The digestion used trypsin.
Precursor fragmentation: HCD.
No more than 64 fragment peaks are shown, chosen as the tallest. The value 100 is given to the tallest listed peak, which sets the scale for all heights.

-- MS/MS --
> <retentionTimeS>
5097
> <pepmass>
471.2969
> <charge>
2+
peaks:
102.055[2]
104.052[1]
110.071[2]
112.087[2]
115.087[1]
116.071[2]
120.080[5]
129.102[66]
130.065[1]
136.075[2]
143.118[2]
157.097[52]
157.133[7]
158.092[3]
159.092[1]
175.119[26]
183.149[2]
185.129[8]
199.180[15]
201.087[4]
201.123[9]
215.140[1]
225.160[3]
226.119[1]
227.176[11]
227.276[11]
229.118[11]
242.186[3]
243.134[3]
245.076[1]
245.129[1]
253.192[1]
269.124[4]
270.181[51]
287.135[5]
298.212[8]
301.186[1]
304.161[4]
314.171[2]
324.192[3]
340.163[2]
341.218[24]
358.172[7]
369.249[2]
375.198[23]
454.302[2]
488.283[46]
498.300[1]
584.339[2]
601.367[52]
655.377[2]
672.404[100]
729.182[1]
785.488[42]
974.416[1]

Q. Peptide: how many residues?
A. It contains 8 residues.

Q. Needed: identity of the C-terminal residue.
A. Arginine, R.

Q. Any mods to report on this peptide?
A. Yes. Reportable: carbamylation on the N-terminus.

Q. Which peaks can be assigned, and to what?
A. 175.119 (y1); 304.161 (y2); 375.198 (y3); 488.283 (y4); 601.367 (y5); 301.186 (y5^2+); 672.404 (y6); 785.488 (y7); 157.097 (b1); 270.181 (b2); 341.218 (b3); 454.302 (b4); 158.092 (y1-NH3); 287.135 (y2-NH3); 358.172 (y3-NH3); 584.339 (y5-NH3); 655.377 (y6-NH3); 129.102 (a1); 242.186 (a2); 157.133 (internal LA-CO); 185.129 (internal LA); 199.180 (internal LL-CO); 201.087 (internal AE); 227.176 (internal LL); 298.212 (internal LAL); 314.171 (internal LAE); 369.249 (internal ALLA); 102.055 (imm. E); 112.087 (imm. R-NH3)

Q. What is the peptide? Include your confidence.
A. [+43.0058]-LLALLAER (confidence 85%)

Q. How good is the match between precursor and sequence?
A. We calculate m/z 471.2926, so the error is +9.2 ppm.

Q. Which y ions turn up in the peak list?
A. y1, y2, y3, y4, y5, y6 and y7.

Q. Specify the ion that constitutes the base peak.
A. The peak at m/z 672.404 is the ion y6, which here means the last 6 residues (ALLAER), charge 1+.